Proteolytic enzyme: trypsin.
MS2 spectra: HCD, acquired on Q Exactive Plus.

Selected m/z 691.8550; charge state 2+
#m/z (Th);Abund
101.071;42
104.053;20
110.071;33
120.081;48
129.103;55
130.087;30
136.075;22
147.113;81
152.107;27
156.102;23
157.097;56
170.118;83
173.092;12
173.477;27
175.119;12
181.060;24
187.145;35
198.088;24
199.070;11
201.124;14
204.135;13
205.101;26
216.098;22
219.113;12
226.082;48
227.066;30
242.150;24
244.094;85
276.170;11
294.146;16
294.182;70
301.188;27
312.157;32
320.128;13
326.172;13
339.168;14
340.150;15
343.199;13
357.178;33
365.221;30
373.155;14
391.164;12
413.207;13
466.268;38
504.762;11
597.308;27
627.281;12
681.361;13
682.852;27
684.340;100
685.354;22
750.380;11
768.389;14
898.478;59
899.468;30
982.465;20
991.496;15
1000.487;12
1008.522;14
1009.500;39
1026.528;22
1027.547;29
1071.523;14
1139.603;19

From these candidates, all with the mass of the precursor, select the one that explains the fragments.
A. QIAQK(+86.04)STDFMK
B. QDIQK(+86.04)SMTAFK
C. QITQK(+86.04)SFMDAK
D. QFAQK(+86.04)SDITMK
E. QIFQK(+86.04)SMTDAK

Best fit: B
The b and y ions that match come to 2 for A, 11 for B, 3 for C, 1 for D and 2 for E.

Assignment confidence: 90%
Marked peaks: y6 at 684.34 | b2 at 244.09 | y1 at 147.11 | y2 at 294.18 | y7 at 898.48 | y1-H2O at 129.10 | b2-H2O at 226.08 | immonium F at 120.08 | a1 at 101.07 | y8-NH3 at 1009.50 | y4 at 466.27 | b3 at 357.18 | b2-NH3 at 227.07 | y1-NH3 at 130.09 | y3 at 365.22 | y5 at 597.31 | p-H2O 2+ at 682.85 | internal IQ at 242.15 | y8 at 1026.53 | a2 at 216.10 | immonium M at 104.05 | y9 at 1139.60 | b3-NH3 at 340.15 | b3-H2O at 339.17 | y8-H2O at 1008.52 | b9-H2O at 1071.52 | b6-H2O at 768.39 | b5-H2O at 681.36 | internal QK(+86.04) at 343.20 | internal SMT at 320.13 | internal SMTA at 391.16 | internal TA at 173.09 | b8-H2O at 1000.49 | internal AF at 219.11 | y8-H2O 2+ at 504.76 | y2-H2O at 276.17